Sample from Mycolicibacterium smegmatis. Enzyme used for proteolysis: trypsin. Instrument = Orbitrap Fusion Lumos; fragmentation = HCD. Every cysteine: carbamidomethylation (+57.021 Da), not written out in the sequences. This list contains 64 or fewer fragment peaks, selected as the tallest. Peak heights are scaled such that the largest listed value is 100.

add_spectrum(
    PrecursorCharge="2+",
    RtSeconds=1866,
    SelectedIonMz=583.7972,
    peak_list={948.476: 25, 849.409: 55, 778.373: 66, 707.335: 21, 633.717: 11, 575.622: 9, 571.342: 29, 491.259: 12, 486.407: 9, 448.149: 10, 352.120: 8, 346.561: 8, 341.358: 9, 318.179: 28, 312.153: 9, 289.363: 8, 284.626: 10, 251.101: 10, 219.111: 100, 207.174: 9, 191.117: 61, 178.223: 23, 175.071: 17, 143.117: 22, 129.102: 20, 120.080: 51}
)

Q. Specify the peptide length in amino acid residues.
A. 11 amino acid residues.

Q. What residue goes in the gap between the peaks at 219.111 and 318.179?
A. The gap equals 99.068 and corresponds to valine (V), which has a residue mass of 99.068.

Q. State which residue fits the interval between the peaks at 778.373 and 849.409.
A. Gap 71.036: alanine (A), residue mass 71.037.

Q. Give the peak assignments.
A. 120.080 [immonium F], 129.102 [y1-H2O], 191.117 [a2], 219.111 [b2], 318.179 [b3], 448.149 [internal ATDC], 491.259 [y4], 707.335 [y6], 778.373 [y7], 849.409 [y8], 948.476 [y9]

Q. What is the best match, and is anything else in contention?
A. FAVAATDCIAK (0.99)

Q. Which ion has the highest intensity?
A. mz=219.111; ion=b2; description=the first 2 residues (FA), charge 1+

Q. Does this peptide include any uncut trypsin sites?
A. Missed sites: 0.